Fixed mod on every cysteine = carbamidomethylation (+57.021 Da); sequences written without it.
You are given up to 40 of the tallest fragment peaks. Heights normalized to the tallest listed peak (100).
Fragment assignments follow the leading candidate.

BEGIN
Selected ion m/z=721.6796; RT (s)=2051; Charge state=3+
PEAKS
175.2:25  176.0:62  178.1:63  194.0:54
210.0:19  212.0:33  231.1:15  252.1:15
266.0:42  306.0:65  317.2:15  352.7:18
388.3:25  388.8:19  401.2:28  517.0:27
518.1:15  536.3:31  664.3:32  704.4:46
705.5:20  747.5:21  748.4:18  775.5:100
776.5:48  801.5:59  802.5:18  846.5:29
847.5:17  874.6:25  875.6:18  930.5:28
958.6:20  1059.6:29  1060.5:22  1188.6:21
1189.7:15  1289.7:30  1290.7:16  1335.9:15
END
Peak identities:
175.2: y1
664.3: y5
801.5: y6
930.5: y7
1059.6: y8
1188.6: y9
1289.7: y10
536.3: b6
317.2: b7^2
704.4: b8
352.7: b8^2
775.5: b9
388.3: b9^2
874.6: b10
958.6: b11-NH3
747.5: a9
705.5: b8 isotope
776.5: b9 isotope
802.5: y6 isotope
1060.5: y8 isotope
1189.7: y9 isotope
1290.7: y10 isotope
Ranking:
1. RPGPGAPAAVTEEEHCTVER, probability 99%
Modifications: only the fixed ones | Monoisotopic mass: 2162.0175 Da | Bonds covered: 11 of 19 | Precursor neutral mass: 2162.017 Da | Order taken from the database: R1-A6, C16-E19

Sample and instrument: Peptides were produced with trypsin as the protease. Fragmented using HCD. Fragments were measured at unit resolution, so match them within 0.5 m/z.